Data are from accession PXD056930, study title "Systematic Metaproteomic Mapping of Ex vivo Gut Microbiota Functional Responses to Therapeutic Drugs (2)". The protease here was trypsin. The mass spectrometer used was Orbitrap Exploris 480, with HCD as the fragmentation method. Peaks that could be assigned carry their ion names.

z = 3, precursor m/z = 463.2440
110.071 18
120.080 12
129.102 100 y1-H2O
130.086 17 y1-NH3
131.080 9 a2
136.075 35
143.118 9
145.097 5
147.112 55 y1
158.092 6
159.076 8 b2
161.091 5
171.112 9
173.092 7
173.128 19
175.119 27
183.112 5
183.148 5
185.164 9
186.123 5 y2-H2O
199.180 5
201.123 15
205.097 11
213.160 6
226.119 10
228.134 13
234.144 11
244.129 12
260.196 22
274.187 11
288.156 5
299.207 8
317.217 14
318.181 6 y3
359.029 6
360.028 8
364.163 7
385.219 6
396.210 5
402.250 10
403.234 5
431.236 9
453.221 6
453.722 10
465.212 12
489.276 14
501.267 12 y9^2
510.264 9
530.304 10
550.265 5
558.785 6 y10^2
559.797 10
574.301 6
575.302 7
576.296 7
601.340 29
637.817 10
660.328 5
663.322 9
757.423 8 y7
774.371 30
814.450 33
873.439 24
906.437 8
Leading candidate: SALDMLTPQLNGK, probability 85% or something unlisted, probability 15%
Modified residues: none
Molecular formula: C59H102N16O20S
Monoisotopic mass: 1386.7177 Da
Precursor mass error: -5.4 ppm
Share of listed intensity explained: 27%
Bonds covered: 6 of 12
Neutral mass: 1386.710 Da
Residues whose order the peaks leave open: S1-A2, M5-L6, T7-L10, N11-G12